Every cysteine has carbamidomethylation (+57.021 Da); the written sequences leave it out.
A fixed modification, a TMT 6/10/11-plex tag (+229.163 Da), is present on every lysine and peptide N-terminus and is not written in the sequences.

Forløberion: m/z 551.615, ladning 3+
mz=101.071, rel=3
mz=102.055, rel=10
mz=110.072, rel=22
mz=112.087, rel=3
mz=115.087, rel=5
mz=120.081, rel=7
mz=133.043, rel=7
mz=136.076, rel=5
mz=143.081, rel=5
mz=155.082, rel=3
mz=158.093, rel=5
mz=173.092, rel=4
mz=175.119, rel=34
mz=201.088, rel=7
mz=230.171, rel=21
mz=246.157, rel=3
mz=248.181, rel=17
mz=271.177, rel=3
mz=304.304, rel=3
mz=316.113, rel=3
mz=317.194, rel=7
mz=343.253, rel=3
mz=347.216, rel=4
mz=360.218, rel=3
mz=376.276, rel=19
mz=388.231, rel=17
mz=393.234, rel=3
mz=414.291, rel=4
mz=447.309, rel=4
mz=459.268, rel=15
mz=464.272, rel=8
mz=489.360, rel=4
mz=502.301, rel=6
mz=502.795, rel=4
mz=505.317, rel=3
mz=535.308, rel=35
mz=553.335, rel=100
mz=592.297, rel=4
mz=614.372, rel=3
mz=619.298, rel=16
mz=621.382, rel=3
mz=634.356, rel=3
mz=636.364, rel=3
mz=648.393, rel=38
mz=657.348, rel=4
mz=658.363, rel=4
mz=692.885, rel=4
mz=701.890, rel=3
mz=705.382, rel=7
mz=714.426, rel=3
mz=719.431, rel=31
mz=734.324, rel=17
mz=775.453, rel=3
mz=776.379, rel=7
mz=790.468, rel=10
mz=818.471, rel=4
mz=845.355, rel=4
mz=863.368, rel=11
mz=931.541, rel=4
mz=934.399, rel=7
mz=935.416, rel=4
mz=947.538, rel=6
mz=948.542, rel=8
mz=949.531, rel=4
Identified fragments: b4+ 648.393, b3+ 535.308, y1+ 175.119, b5+ 719.431, cleaved tag 230.171, y7+ 734.324, y4+ 388.231, y6+ 619.298, y5+ 459.268, y8+ 863.368, imm(E) 102.055, b6+ 790.468, b2+ 464.272, imm(C(cam)) 133.043, y3+ 317.194, y9+ 934.399, AE internal 201.088, AA-CO internal 115.087, imm(Y) 136.076, y1-NH3+ 158.093, AA internal 143.081, AE-CO internal 173.092, y8-H2O+ 845.355, b1+ 393.234, AED internal 316.113, imm(R-NH3) 112.087, y2+ 246.157
Possible peptides:
* YAALAAEDCAAAAR - 99%
Elemental formula: C67[13C]4H114N19[15N]O23S | Theoretical neutral mass: 1651.8191 Da | Explained intensity: 53% | Bond coverage: 13 of 13 | Residues whose order the peaks leave open: none

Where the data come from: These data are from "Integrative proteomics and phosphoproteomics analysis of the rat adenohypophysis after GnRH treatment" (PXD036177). The sample was taken from Rattus norvegicus. Recorded for this sample: material: adenohypophysis; multiplexed conditions: negative control and GnRH (gonadorelin) treated. Proteins were subjected to digestion with trypsin. Instrument: Q Exactive HF; fragmentation: HCD.